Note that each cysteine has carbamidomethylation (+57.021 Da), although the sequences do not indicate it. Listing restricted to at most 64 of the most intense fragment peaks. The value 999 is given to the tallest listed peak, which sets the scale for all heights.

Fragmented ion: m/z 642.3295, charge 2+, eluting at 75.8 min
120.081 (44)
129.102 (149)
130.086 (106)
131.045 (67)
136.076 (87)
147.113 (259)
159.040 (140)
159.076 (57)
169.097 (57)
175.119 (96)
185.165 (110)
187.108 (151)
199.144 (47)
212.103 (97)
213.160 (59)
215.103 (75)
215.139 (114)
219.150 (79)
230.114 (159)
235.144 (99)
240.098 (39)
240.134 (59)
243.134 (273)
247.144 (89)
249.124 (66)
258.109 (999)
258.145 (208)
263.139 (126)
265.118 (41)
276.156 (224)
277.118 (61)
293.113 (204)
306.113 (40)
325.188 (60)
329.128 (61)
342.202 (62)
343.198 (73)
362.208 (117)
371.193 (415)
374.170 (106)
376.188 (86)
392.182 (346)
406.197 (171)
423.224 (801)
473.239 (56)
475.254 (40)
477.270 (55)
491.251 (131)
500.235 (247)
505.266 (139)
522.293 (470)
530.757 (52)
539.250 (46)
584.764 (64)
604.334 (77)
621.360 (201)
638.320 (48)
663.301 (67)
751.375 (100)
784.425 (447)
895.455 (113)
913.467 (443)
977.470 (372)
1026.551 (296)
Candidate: (carb)-DVLEYVVFEK (0.99)
Molecular formula: C60H90N12O19
Explained intensity: 85%
Bond coverage: 9 of 9
Protein match: Large ribosomal subunit protein mL45 (MRPL45, Q9BRJ2)
Protein's organism: Homo sapiens
Measured neutral mass: 1282.644 Da
Explained peaks: y1 (147.113), y2 (276.156), y3 (423.224), y4 (522.293), y5 (621.360), y6 (784.425), y7 (913.467), y8 (1026.551), b1 (159.040), b2 (258.109), b3 (371.193), b4 (500.235), b5 (663.301), y1-H2O (129.102), y1-NH3 (130.086), y2-H2O (258.145), y3-NH3 (406.197), y4-NH3 (505.266), y5-NH3 (604.334), y7-H2O (895.455), b2-H2O (240.098), a1 (131.045), a2 (230.114), a3 (343.198), internal-VL-CO (185.165), internal-VV (199.144), internal-VL (213.160), internal-LE-CO (215.139), internal-VF-CO (219.150), internal-YV-CO (235.144), internal-LE (243.134), internal-VF (247.144), internal-FE-CO (249.124), internal-YV (263.139), internal-EY-CO (265.118), internal-FE (277.118), internal-EY (293.113), internal-VLE (342.202), internal-YVV (362.208), internal-EYV-H2O (374.170), internal-VFE (376.188), internal-EYV (392.182), internal-VVFE (475.254), internal-EYVV (491.251), Imm-F (120.081), Imm-Y (136.076)

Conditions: organism=Homo sapiens. Sample details: clinical group: histologically normal; time: adult; material: CD4+ T cells; extract: basic reversed-phase peptide fractionation; method: basic reversed-phase fractionation, LTQ Orbitrap Elite; fraction: 07. The enzyme used for digestion was trypsin. The data were collected using HCD fragmentation.